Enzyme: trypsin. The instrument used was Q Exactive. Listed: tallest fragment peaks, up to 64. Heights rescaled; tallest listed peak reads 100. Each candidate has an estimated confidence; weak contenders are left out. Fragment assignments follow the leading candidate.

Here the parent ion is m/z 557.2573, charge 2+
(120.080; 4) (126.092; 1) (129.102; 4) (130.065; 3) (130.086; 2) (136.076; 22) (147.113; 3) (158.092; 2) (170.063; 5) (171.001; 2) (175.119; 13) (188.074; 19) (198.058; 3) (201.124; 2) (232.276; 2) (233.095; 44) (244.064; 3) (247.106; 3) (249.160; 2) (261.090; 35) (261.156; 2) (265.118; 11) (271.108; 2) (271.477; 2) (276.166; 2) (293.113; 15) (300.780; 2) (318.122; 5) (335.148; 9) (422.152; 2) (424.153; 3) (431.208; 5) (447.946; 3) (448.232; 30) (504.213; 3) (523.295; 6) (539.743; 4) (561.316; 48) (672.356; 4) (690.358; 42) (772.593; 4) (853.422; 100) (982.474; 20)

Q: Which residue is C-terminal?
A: Arginine, R.

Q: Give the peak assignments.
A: 175.119 [y(1)], 335.148 [y(2)], 448.232 [y(3)], 561.316 [y(4)], 690.358 [y(5)], 853.422 [y(6)], 261.090 [b(2)], 424.153 [b(3)], 158.092 [y(1)-NH3], 318.122 [y(2)-NH3], 431.208 [y(3)-NH3], 233.095 [a(2)], 265.118 [EY-CO internal], 293.113 [EY internal], 422.152 [EYE internal], 136.076 [imm Y]

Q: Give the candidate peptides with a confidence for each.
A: MEYEILC[Carbamidomethyl]R (high, 99%)

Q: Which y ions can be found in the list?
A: y1, y2, y3, y4, y5 and y6.

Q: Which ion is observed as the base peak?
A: The ion at m/z 853.422 is y(6), corresponding to the last 6 residues (YEILCR), charge 1+.

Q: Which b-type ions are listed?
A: b2 and b3.